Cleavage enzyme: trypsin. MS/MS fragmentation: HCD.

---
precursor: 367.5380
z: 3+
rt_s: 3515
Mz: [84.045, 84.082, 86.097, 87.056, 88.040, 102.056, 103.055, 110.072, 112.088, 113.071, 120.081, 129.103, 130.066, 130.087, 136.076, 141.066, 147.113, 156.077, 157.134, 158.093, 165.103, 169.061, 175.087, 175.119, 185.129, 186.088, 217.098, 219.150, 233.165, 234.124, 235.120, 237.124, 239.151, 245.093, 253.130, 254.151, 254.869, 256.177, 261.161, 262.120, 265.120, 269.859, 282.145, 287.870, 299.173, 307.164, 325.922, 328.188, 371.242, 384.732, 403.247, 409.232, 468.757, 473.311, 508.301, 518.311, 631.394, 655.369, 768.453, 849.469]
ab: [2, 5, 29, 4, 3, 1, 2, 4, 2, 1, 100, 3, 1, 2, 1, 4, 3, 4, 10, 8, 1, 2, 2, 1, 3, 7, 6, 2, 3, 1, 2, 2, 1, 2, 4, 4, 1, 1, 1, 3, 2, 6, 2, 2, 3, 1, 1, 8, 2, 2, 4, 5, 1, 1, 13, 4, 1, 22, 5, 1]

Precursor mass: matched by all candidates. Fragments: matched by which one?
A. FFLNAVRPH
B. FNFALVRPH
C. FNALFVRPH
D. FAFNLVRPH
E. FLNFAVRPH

C, peptide FNALFVRPH.

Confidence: high
Ion assignments: immonium L/I = 86.10 | immonium N = 87.06 | immonium H = 110.07 | immonium R-17 = 112.09 | immonium F = 120.08 | y1 = 156.08 | int AL-28 = 157.13 | int NA-28 = 158.09 | int AL = 185.13 | int NA = 186.09 | int LF-28 = 233.17 | a2 = 234.12 | y2-18 = 235.12 | b2-17 = 245.09 | y2 = 253.13 | int VR = 256.18 | int LF = 261.16 | b2 = 262.12 | int NAL = 299.17 | y5^2+ = 328.19 | y6^2+ = 384.73 | int FVR = 403.25 | y3 = 409.23 | y8-17^2+ = 468.76 | y4 = 508.30 | y5 = 655.37 | y6 = 768.45